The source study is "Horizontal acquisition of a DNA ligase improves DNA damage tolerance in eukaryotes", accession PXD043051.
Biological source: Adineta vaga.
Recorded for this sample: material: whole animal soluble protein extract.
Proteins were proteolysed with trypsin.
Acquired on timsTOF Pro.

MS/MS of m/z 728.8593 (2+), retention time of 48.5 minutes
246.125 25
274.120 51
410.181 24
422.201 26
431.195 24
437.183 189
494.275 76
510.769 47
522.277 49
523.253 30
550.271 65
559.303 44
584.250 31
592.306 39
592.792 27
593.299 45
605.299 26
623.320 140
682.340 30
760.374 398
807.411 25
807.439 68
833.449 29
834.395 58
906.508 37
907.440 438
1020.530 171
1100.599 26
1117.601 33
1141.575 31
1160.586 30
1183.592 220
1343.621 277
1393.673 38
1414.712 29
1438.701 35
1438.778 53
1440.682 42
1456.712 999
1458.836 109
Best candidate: IC(+57.02)YIFHETFAR (0.99)
Mods: carbamidomethylation on C2; Molecular formula: C68H97N17O17S; Matched intensity: 79%; Cleavages seen: 7 of 10; Measured neutral mass: 1455.704 Da; Residues the ladder does not order: T8-R11
Ion assignments:
246.125	a2
274.120	b2
437.183	b3
494.275	y4
510.769	y8++
522.277	a4
550.271	b4
592.306	y9++
605.299	y5-H2O
623.320	y5
760.374	y6
834.395	b6
907.440	y7
1020.530	y8
1183.592	y9
1343.621	y10
1456.712	prec